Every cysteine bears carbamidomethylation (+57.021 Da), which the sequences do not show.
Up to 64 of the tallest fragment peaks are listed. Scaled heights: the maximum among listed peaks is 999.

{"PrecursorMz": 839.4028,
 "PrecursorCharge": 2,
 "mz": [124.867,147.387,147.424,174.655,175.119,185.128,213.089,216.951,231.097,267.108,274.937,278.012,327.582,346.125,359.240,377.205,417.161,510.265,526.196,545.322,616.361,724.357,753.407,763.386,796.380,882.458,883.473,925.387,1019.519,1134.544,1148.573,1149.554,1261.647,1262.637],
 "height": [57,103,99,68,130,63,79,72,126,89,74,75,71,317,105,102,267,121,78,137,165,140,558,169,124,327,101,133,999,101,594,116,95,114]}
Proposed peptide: TEDALEHEHAWLAR [high, 99%]
Modified residues: none | Chemical formula: C73H108N22O24 | Precursor mass error: +0.2 ppm | Share of listed intensity explained: 74% | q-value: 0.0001 | From protein: Splicing factor 3A subunit 1 (LOC113493418, A0A7E5VFX0) | Protein positions: 646-659 | Organism: Trichoplusia ni | Precursor neutral mass: 1676.791 Da
Fragment ions:
mz,ion
1019.519,y8
1148.573,y9
753.407,y6
882.458,y7
346.125,b3
417.161,b4
616.361,y5
724.357,y12++
545.322,y4
925.387,b8
175.119,y1
231.097,b2
510.265,y8++
359.240,y3
1261.647,y10
267.108,int(EH)
213.089,b2-H2O
185.128,int(AL)

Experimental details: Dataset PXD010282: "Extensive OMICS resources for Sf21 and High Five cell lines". Species in the dataset: Spodoptera frugiperda and Trichoplusia ni. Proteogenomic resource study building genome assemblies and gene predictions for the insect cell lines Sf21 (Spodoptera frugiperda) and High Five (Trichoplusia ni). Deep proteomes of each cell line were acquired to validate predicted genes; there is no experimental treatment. Experimental condition: strain: High Five; material: cells; extract: tryptic peptides, high pH reversed-phase prefractionated; method: MaxQuant Andromeda peak list, HCD FTMS. Enzyme: trypsin. Multiply charged fragments may be listed at their singly charged m/z, since the data were charge-deconvoluted.